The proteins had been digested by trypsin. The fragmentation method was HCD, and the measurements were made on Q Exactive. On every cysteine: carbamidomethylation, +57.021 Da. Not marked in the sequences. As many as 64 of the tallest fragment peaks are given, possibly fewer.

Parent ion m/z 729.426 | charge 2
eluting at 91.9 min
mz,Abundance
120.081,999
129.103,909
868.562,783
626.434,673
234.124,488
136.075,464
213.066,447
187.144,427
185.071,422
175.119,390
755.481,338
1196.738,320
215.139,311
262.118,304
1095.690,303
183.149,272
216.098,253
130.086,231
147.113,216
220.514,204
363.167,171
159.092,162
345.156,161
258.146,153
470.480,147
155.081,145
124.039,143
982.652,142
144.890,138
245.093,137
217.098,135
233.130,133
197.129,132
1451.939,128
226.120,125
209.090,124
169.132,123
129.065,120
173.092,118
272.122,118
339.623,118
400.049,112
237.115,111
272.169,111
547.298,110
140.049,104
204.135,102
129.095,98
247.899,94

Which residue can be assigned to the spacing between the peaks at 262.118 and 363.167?
The gap is 101.049, which matches threonine (T), residue mass 101.048.

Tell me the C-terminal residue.
The residue is arginine (R).

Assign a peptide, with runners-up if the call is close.
NFTNILEPIIKR, firm, 99%

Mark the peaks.
175.119 y_1
626.434 y_5
755.481 y_6
868.562 y_7
1095.690 y_9
1196.738 y_10
262.118 b_2
363.167 b_3
245.093 b_2-NH3
345.156 b_3-H2O
234.124 a_2
216.098 internal TN
120.081 Imm-F

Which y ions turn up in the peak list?
y1, y5, y6, y7, y9 and y10.

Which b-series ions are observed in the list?
b2 and b3.

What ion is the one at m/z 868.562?
m/z 868.562 is assigned as y_7, that is, the last 7 residues (LEPIIKR), charge 1+.

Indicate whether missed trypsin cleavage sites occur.
Total missed: 1 (after K11).